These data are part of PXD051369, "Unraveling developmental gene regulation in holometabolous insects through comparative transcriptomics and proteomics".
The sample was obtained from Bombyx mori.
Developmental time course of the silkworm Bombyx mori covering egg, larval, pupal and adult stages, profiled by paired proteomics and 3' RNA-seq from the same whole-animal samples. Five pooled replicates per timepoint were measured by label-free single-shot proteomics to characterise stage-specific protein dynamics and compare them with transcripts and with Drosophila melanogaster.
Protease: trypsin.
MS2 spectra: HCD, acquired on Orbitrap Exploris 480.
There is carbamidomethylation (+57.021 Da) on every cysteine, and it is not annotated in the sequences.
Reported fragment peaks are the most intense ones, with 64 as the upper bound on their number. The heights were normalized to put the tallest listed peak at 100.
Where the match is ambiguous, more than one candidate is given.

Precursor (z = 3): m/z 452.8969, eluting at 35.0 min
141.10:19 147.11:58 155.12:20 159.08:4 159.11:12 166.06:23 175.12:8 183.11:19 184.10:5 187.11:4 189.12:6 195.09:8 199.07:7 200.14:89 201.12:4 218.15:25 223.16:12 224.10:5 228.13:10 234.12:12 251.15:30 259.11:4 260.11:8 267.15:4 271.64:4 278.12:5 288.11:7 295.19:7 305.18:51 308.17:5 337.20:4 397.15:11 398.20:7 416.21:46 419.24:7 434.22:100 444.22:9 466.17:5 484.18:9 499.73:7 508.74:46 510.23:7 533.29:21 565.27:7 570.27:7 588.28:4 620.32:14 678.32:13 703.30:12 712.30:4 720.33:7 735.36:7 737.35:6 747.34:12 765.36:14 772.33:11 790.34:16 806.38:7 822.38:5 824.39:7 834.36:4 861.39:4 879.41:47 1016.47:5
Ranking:
- NIIHGSDSVESAK (prob. 99%)
Formula: C56H93N17O22 | Precursor mass error: +0.6 ppm | Backbone bonds with an ion: 11 of 12 | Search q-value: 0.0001 | Protein: Nucleoside diphosphate kinase (100101186, Q1HPI5) | Protein's organism: Bombyx mori | Precursor neutral mass: 1355.669 Da | Order not shown by the fragments: N1-I2
Ion assignments:
y1	147.11
SA internal	159.08
SV-CO internal	159.11
SV internal	187.11
HG internal	195.09
a2	200.14
y2-NH3	201.12
y2	218.15
IH-CO internal	223.16
b2	228.13
IH internal	251.15
y5++	267.15
y3	305.18
IHG internal	308.17
HGSD internal	397.15
y4-H2O	416.21
y4	434.22
y10-H2O++	499.73
y10++	508.74
y5	533.29
b11++	570.27
y6	620.32
b7-NH3	720.33
y7	735.36
b7	737.35
b8-H2O	806.38
y8	822.38
b8	824.39
y9-H2O	861.39
y9	879.41
y10	1016.47